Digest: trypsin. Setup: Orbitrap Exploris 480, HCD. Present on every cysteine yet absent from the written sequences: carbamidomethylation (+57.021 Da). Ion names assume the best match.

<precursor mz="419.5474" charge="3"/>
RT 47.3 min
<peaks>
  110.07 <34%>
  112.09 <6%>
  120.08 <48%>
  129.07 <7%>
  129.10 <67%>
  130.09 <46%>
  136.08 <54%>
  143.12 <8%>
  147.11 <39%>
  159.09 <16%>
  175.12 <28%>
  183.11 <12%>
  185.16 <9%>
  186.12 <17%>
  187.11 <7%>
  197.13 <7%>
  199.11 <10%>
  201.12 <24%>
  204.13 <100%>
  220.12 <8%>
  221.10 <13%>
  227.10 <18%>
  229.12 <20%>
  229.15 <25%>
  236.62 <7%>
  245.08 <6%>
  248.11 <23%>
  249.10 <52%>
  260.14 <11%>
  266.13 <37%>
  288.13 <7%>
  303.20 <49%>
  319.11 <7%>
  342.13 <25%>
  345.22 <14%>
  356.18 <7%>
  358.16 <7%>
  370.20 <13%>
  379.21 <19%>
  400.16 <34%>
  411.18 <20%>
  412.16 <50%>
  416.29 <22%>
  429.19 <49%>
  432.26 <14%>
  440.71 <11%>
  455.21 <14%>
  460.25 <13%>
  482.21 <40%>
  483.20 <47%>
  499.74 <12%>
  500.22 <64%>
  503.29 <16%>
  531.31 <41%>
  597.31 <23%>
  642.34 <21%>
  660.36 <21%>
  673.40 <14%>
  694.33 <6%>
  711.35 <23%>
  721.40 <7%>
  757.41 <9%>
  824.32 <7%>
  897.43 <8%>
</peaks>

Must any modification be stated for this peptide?
No, there is none to report.

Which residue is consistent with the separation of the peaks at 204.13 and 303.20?
gap=99.07; residue=valine (V); residue mass=99.07

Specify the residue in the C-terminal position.
The residue is lysine (K).

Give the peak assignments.
110.07 = imm H | 129.10 = y(1)-H2O | 130.09 = y(1)-NH3 | 136.08 = imm Y | 147.11 = y(1) | 186.12 = y(2)-H2O | 187.11 = y(2)-NH3 | 199.11 = int PE-CO | 201.12 = int DL-CO | 204.13 = y(2) | 227.10 = int PE | 229.12 = int DL | 245.08 = int ED | 248.11 = b(2)-H2O | 249.10 = b(2)-NH3 | 266.13 = b(2) | 303.20 = y(3) | 342.13 = int PED | 358.16 = int EDL | 370.20 = y(7)-H2O(2+) | 379.21 = y(7)(2+) | 411.18 = b(3)-H2O | 412.16 = b(3)-NH3 | 416.29 = y(4) | 429.19 = b(3) | 455.21 = int PEDL | 482.21 = b(4)-H2O | 483.20 = b(4)-NH3 | 500.22 = b(4) | 531.31 = y(5) | 642.34 = y(6)-H2O | 660.36 = y(6) | 757.41 = y(7) | 824.32 = b(7)-NH3

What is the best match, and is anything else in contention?
  QHYAPEDLVGK, 99%